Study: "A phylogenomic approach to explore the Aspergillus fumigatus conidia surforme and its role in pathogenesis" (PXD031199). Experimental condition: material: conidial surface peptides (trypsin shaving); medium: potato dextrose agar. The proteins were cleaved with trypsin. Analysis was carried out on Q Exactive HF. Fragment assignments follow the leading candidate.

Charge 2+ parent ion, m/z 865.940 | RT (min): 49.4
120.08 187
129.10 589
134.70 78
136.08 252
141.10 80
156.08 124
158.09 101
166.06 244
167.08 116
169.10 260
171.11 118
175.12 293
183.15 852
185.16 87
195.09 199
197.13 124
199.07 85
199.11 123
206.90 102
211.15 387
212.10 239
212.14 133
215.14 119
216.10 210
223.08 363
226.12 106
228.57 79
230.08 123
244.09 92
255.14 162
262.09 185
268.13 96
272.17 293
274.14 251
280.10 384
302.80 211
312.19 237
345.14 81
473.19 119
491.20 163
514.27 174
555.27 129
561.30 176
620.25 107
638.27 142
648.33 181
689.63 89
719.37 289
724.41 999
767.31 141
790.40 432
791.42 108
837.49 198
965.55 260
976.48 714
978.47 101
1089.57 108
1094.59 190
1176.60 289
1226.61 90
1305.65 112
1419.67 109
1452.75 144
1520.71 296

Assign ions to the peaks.
y1 = 175.12, y5 = 561.30, y6 = 648.33, y7 = 719.37, y8 = 790.40, y9 = 976.48, y10 = 1089.57, y11 = 1176.60, y12 = 1305.65, y13 = 1419.67, y14 = 1520.71, b2 = 211.15, b3 = 312.19, b5 = 555.27, y1-17 = 158.09, a2 = 183.15, int(TNE) = 345.14

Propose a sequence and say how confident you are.
#1 PITNESIWAASPSTTR (prob. 0.99)

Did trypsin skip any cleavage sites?
No missed cleavages.

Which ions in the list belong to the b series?
b2, b3 and b5.

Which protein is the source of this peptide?
Integral membrane bound transporter domain-containing protein (Aud_000719, A0A8E0QJ50, Aspergillus udagawae), residues 2 to 17 (not unique: other genes encoding it, 3).

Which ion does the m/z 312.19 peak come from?
Ion: b3. m/z: 312.19. Corresponds to the first 3 residues (PIT), charge 1+.